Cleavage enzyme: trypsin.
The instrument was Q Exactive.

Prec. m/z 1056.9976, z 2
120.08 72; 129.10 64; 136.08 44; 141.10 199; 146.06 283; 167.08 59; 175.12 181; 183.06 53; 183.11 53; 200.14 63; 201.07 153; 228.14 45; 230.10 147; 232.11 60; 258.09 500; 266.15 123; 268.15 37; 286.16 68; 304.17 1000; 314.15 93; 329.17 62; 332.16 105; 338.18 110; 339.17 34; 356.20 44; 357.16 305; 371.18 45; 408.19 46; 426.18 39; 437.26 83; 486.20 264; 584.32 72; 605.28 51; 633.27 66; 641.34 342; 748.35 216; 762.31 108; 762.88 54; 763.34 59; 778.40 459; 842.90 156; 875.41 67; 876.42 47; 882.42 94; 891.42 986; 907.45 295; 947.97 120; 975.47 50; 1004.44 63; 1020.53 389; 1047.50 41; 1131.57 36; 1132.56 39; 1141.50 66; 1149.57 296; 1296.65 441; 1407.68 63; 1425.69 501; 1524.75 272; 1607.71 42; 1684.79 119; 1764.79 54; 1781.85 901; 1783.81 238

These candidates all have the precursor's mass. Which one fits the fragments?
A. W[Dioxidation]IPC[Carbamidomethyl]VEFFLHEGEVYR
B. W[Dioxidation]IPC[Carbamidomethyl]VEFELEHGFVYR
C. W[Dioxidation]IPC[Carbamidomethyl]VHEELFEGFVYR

Which one? B, W[Dioxidation]IPC[Carbamidomethyl]VEFELEHGFVYR.

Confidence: 90%
Assigned peaks: [(120.08, "imm(F)"), (136.08, "imm(Y)"), (175.12, "y1"), (230.10, "int. PC[Carbamidomethyl]-CO"), (258.09, "int. PC[Carbamidomethyl]"), (304.17, "a2"), (314.15, "b2-H2O"), (332.16, "b2"), (338.18, "y2"), (357.16, "int. PC[Carbamidomethyl]V"), (371.18, "int. IPC[Carbamidomethyl]"), (437.26, "y3"), (486.20, "int. PC[Carbamidomethyl]VE"), (584.32, "y4"), (633.27, "int. PC[Carbamidomethyl]VEF"), (641.34, "y5"), (762.31, "int. PC[Carbamidomethyl]VEFE"), (762.88, "y12^2+"), (778.40, "y6"), (842.90, "y13^2+"), (882.42, "y14-H2O^2+"), (891.42, "y14^2+"), (907.45, "y7"), (947.97, "y15^2+"), (1020.53, "y8"), (1131.57, "y9-H2O"), (1149.57, "y9"), (1296.65, "y10"), (1407.68, "y11-H2O"), (1425.69, "y11"), (1524.75, "y12"), (1684.79, "y13"), (1781.85, "y14")]